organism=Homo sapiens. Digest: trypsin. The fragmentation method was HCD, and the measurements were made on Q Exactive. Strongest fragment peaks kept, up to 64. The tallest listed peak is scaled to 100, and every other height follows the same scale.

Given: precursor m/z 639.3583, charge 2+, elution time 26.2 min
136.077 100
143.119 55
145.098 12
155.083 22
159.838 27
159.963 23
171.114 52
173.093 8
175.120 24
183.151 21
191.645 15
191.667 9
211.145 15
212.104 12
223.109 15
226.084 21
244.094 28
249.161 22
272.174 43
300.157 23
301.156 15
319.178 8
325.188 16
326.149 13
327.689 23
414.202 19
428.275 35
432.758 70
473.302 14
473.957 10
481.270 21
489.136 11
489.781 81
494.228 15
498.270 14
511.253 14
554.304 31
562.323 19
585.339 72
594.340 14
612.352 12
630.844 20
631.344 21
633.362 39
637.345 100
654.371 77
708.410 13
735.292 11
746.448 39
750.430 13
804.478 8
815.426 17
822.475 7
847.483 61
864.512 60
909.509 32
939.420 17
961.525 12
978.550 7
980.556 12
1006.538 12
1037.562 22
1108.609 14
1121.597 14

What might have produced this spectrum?
GLENPLPERPR (almost certain)

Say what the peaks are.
{"175.120": "y1+", "272.174": "y2+", "428.275": "y3+", "654.371": "y5+", "327.689": "y5++", "864.512": "y7+", "432.758": "y7++", "978.550": "y8+", "489.781": "y8++", "554.304": "y9++", "171.114": "b2+", "300.157": "b3+", "414.202": "b4+", "511.253": "b5+", "1006.538": "b9+", "637.345": "y5-NH3+", "319.178": "y5-NH3++", "750.430": "y6-NH3+", "847.483": "y7-NH3+", "961.525": "y8-NH3+", "481.270": "y8-NH3++", "494.228": "b5-NH3+", "143.119": "a2+", "630.844": "prec-NH3++", "183.151": "internal-PL-CO", "211.145": "internal-PL", "212.104": "internal-NP", "226.084": "internal-EN-H2O", "244.094": "internal-EN", "325.188": "internal-NPL", "631.344": "prec-NH3++ isotope"}

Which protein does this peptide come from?
Serine/threonine-protein kinase PLK1 (PLK1, P53350), residues 346 to 356.

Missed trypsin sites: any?
No missed sites.